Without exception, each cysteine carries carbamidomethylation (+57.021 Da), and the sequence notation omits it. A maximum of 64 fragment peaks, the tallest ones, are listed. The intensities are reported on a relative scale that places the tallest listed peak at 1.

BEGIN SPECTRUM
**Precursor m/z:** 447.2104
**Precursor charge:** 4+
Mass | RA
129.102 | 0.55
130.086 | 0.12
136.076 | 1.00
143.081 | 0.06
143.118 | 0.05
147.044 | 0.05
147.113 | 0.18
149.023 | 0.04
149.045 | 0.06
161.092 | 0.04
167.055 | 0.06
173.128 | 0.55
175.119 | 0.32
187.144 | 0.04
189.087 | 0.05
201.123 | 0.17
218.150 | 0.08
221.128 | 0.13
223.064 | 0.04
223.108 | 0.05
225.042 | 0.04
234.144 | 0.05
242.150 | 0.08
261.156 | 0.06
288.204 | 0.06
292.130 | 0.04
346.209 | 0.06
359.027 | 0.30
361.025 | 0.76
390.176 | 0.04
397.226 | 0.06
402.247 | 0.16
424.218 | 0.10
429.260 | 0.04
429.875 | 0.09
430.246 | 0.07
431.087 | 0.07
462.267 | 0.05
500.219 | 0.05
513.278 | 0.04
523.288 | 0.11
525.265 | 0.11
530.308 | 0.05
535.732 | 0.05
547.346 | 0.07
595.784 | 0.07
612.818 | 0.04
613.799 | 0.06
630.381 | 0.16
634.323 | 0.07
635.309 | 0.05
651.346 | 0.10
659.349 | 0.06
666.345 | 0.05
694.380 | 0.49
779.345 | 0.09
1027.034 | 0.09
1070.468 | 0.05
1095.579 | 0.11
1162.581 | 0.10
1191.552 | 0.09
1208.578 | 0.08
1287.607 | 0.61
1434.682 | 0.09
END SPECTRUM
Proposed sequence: YSTFPHRSEGDYGAAK
Assignment confidence: 90%
Monoisotopic mass: 1784.8118 Da
Precursor mass error: +0.4 ppm
Cleavages seen: 6 of 15
Measured neutral mass: 1784.812 Da
Residues whose order the peaks leave open: Y1-T3, H6-Y12, G13-A14
Ion assignments: Y immonium 136.076; y12 1287.607; y1-H2O 129.102; y1 147.113; y2-NH3 201.123; y1-NH3 130.086; y13 1434.682; y12 3+ 429.875; y2 218.150; y11 2+ 595.784; y4 346.209; y12-H2O 2+ 635.309; a2 223.108; internal YGA 292.130

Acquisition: Biological source: Arabidopsis thaliana. Experimental condition: material: seedlings; time: 14 days; extract: anti-GFP co-immunoprecipitate. Digestion protease: trypsin. Spectrometer: Q Exactive. Peaks come from MaxQuant's processed lists, in which most multiply charged fragments are given as 1+.